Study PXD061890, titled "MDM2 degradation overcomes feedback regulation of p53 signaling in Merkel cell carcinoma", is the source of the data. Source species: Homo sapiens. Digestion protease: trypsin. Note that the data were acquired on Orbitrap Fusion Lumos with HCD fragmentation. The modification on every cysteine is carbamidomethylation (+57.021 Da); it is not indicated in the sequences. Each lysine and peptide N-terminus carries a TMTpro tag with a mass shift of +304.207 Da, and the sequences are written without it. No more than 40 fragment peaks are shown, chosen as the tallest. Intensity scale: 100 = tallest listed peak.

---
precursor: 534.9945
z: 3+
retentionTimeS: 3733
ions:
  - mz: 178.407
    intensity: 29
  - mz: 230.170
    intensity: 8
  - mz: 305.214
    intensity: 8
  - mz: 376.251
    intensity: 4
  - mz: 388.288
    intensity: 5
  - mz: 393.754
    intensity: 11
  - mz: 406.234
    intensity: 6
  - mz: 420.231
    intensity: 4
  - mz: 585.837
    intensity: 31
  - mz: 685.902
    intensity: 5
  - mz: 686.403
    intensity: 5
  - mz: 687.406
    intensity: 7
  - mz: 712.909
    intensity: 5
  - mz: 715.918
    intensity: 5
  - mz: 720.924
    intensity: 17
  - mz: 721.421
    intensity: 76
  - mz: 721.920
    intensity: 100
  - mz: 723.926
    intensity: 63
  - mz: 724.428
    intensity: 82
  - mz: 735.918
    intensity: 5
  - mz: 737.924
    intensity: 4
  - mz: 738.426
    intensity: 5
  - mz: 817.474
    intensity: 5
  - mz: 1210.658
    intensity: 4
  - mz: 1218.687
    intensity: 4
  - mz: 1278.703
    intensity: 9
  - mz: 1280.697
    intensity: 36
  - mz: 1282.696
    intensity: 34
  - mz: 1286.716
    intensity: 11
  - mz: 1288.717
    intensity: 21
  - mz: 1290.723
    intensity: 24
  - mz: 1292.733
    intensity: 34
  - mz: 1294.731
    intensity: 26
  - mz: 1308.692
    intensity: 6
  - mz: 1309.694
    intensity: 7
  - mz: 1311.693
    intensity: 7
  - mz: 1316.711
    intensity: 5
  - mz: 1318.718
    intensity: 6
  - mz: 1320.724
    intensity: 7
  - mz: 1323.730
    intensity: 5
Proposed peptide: unidentified